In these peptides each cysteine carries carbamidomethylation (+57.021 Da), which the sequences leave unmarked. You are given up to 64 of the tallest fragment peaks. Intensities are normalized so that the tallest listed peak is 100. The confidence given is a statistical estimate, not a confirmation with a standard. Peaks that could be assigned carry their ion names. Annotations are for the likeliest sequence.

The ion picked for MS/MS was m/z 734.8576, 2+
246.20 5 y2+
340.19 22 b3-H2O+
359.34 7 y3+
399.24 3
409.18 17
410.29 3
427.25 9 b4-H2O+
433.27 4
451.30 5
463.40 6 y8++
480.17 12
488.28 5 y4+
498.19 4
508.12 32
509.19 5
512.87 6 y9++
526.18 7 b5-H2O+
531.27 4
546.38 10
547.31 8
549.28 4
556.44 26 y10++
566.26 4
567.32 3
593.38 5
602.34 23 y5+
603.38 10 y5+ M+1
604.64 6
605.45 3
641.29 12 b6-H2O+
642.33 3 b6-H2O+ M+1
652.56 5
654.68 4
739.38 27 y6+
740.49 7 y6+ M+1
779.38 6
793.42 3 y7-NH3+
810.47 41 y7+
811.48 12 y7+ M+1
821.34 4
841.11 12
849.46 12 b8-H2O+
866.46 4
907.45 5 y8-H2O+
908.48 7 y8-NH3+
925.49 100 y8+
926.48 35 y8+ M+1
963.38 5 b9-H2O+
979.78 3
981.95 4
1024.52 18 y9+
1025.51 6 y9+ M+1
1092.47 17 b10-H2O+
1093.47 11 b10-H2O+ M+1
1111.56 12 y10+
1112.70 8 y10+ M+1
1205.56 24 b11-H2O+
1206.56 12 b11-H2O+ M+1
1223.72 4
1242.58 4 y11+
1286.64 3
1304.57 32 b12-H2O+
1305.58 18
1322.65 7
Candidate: EPMSVDAHNELVK (99%)
Mods: none
Bonds covered: 10 of 12
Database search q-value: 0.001
Protein's organism: Bdellovibrio bacteriovorus
Observed mass: 1467.701 Da
Order taken from the database: E1-P2, V12-K13

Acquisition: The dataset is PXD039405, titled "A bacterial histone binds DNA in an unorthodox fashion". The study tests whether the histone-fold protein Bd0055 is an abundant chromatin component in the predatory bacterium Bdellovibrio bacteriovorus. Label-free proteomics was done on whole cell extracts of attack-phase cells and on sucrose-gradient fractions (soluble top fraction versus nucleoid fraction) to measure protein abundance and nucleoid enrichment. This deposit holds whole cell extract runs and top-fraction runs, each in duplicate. Sample conditions: organism: Bdellovibrio bacteriovorus; material: cells; extract: sucrose gradient top fraction (soluble cytosolic proteins); method: LTQ Orbitrap Velos, CID, 120 min stepped gradient. Protease for the digest: trypsin. Fragmentation = CID. Fragment tolerance: 0.5 m/z.